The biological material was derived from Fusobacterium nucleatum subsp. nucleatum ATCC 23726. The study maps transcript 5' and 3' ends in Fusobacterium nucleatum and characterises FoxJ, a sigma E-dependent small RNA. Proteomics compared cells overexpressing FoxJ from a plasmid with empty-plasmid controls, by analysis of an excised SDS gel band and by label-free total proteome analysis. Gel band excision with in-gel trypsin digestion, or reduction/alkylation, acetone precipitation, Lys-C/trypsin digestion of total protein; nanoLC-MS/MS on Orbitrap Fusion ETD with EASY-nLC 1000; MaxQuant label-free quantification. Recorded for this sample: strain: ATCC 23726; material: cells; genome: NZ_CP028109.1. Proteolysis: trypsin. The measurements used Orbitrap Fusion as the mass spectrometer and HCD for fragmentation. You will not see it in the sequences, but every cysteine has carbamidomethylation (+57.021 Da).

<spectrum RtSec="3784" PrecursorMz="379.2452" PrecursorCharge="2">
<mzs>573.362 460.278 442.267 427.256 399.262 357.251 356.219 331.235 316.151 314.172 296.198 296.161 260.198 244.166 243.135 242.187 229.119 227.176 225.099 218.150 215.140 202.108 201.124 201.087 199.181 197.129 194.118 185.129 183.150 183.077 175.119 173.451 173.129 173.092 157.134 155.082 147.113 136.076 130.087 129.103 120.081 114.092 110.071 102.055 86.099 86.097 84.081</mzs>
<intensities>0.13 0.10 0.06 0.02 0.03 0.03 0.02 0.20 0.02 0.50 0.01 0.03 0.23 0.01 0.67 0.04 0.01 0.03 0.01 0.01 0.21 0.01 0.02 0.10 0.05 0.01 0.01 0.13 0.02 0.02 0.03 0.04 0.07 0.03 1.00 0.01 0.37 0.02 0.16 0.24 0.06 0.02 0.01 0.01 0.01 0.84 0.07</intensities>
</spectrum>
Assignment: AILEALK
Confidence: 75%
Runners-up: IAIELAK 10%; something else 15%
Fragment annotation (first sequence): 84.081 = immonium K-17 | 86.097 = immonium L/I | 102.055 = immonium E | 129.103 = y_1-18 | 130.087 = y_1-17 | 147.113 = y_1 | 157.134 = a_2 | 173.092 = int EA-28 | 183.077 = int EA-18 | 185.129 = b_2 | 199.181 = int IL-28 | 201.087 = int EA | 215.140 = int LE-28 | 227.176 = int IL | 242.187 = y_2-18 | 243.135 = int LE | 260.198 = y_2 | 296.161 = int LEA-18 | 314.172 = int LEA | 331.235 = y_3 | 356.219 = int ILE | 399.262 = a_4 | 427.256 = b_4 | 442.267 = y_4-18 | 460.278 = y_4 | 573.362 = y_5